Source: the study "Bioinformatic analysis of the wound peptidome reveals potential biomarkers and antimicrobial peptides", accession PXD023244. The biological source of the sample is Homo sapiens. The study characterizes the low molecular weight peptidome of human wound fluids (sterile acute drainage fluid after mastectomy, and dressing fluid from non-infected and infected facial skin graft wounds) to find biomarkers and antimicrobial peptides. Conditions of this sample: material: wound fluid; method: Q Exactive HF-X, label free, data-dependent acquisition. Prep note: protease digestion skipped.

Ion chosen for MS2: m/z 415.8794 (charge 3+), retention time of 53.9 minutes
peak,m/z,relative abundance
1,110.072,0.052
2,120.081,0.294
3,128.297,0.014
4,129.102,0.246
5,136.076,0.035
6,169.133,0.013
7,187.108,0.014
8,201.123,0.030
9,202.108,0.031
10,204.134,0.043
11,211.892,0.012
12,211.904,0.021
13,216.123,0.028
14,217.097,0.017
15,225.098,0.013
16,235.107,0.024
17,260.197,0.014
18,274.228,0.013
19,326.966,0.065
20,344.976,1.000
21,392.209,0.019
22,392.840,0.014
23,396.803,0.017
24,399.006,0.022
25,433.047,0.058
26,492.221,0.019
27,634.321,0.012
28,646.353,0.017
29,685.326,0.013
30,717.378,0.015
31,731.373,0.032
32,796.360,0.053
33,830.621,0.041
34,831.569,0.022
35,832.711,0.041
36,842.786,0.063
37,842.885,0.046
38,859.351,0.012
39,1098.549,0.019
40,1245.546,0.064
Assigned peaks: 110.072 is imm. H, 120.081 is imm. F, 187.108 is y2-NH3, 204.134 is y2, 235.107 is a2, 392.209 is y8++, 646.353 is y7, 1098.549 is y11
Sequence: FDLSHGSAQVKG
Certainty: 0.90
Mods: none; Molecular formula: C54H84N16O18; Calculated mass: 1244.6149 Da; Precursor mass error: +1.1 ppm; Share of listed intensity explained: 19%; Order taken from the database: D2-S4, G6-V10, K11-G12